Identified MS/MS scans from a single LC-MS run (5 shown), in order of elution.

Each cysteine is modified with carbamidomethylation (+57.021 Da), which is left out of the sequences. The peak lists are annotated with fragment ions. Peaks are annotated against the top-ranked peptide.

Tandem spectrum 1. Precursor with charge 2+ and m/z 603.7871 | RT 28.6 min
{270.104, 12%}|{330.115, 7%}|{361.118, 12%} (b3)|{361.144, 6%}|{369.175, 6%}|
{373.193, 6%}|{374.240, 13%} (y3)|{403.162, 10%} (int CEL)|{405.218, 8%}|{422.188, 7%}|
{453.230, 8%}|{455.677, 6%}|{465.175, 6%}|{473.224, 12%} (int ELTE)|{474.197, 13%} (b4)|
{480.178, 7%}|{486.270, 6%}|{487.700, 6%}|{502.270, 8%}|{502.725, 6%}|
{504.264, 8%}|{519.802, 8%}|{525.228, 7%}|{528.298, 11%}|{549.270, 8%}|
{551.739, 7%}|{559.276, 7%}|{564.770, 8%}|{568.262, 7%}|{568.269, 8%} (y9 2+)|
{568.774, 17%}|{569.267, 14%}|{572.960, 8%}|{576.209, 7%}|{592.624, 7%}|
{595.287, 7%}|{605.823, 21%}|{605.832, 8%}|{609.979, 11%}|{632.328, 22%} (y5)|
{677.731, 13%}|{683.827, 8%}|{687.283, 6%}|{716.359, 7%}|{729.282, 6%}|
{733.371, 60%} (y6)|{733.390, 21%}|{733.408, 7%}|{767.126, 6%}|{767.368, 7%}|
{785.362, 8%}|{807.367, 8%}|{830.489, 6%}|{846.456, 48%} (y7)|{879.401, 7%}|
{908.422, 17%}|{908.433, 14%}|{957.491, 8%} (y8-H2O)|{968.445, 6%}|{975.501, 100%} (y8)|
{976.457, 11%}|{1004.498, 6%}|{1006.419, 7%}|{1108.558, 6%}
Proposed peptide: ACELTEEINK (probable, 95%)

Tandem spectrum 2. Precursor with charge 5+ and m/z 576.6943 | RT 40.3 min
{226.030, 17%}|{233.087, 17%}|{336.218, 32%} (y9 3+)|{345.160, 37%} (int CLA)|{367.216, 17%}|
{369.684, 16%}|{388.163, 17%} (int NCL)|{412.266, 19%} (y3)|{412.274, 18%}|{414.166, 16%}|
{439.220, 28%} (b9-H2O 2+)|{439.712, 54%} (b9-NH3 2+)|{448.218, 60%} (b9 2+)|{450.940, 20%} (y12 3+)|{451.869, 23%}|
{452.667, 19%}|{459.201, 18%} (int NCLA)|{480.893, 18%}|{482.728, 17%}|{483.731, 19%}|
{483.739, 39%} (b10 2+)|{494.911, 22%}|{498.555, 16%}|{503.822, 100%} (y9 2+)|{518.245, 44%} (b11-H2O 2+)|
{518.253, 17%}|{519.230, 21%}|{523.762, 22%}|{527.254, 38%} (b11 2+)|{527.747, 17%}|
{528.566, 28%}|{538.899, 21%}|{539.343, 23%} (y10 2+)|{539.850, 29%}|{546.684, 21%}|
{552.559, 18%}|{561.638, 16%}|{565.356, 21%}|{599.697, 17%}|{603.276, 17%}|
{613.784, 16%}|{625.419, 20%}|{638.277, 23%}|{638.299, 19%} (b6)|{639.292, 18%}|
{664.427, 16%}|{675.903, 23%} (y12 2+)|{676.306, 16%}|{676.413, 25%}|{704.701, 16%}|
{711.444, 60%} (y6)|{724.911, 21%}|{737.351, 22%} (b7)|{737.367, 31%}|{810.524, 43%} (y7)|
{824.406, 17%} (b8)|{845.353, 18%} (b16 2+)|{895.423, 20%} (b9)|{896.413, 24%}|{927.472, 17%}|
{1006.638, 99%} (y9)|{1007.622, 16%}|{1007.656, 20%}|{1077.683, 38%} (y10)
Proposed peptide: KGEHDAVSAASCTTNCLAPVVSVLHKK (confident, 99%)

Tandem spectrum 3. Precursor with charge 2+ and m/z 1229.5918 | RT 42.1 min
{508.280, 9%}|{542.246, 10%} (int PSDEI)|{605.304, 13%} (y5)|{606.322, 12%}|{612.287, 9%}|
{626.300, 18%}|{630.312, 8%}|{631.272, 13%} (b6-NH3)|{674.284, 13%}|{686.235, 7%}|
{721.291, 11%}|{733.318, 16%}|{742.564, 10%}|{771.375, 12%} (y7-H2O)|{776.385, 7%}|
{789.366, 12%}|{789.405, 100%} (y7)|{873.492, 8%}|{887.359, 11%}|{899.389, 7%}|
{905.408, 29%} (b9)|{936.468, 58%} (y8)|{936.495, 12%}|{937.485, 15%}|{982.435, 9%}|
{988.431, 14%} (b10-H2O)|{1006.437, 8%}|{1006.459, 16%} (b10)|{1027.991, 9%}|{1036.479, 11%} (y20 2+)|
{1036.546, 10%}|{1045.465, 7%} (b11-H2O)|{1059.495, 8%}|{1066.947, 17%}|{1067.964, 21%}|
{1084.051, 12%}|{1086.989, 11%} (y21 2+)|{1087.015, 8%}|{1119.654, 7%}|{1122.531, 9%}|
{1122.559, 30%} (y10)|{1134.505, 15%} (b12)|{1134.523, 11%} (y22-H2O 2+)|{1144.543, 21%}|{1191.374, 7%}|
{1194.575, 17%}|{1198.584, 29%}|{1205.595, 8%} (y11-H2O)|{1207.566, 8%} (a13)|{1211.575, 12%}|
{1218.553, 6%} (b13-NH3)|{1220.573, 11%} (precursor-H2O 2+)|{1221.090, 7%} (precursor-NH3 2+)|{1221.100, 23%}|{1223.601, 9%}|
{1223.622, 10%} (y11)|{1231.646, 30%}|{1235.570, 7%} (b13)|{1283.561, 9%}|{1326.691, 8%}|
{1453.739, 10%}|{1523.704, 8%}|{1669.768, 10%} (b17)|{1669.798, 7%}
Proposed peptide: ATITNM[+15.9949]GAETGATTSVFPSDEITK (probable, 90%)

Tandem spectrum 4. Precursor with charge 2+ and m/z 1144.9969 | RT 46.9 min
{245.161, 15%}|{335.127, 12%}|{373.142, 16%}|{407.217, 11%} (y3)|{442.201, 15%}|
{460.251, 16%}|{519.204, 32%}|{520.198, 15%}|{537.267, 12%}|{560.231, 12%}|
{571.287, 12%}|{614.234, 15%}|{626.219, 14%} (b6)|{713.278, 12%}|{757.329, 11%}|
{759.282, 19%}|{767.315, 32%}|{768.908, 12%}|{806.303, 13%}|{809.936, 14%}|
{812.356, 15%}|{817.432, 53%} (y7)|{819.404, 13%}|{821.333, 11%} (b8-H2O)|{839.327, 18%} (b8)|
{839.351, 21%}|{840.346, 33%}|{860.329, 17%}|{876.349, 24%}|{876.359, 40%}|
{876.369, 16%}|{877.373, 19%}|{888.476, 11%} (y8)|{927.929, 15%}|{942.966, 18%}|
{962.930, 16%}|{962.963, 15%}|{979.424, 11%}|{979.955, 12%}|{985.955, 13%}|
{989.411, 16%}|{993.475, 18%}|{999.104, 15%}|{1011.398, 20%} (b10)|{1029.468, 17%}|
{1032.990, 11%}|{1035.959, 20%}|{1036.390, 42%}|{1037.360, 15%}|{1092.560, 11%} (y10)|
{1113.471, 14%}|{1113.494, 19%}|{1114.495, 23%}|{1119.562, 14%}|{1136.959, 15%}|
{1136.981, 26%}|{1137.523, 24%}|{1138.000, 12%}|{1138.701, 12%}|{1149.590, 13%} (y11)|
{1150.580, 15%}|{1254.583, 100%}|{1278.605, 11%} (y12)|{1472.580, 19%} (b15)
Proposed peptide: YGASSCNVGDEGGFAPALEMTR (probable, 90%)

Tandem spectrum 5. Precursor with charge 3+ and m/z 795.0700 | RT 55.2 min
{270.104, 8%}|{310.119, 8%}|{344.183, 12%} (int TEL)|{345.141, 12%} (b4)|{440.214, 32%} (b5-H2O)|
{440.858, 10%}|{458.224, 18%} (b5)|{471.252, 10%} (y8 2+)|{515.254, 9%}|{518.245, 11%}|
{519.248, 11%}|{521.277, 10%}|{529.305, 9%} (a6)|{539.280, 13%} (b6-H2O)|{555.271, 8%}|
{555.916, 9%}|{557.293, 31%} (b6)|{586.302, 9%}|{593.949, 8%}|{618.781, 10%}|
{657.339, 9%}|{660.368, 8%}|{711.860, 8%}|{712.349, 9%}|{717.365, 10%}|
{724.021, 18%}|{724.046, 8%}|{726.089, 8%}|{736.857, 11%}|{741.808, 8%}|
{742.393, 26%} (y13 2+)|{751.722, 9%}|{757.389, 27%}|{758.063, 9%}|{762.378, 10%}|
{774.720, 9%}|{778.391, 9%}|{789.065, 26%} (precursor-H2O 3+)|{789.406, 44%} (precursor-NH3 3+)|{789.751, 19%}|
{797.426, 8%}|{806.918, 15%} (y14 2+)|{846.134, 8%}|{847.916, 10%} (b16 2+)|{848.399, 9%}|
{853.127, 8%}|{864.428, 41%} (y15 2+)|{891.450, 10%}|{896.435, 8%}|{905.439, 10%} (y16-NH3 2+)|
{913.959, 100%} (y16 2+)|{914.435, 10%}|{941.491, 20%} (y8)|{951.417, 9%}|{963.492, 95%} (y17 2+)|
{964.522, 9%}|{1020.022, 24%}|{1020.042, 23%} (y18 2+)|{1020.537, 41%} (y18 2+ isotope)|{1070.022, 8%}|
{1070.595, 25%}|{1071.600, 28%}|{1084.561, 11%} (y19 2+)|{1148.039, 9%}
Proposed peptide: GGTELVVDEADRSIHDALCVVK (probable, 90%)

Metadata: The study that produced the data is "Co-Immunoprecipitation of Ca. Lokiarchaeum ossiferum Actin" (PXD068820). Sample species: Candidatus Lokiarchaeum ossiferum. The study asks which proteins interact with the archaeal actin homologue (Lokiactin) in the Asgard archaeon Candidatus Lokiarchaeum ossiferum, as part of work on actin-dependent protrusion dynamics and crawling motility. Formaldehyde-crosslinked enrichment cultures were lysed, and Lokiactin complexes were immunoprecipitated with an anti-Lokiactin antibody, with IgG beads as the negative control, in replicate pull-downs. Conditions of this sample: material: formaldehyde-crosslinked cell lysate; treatment: IgG beads (control); extract: immunoprecipitation, on-bead digest. The proteins were cleaved with trypsin. The experiment used timsTOF HT as its mass spectrometer.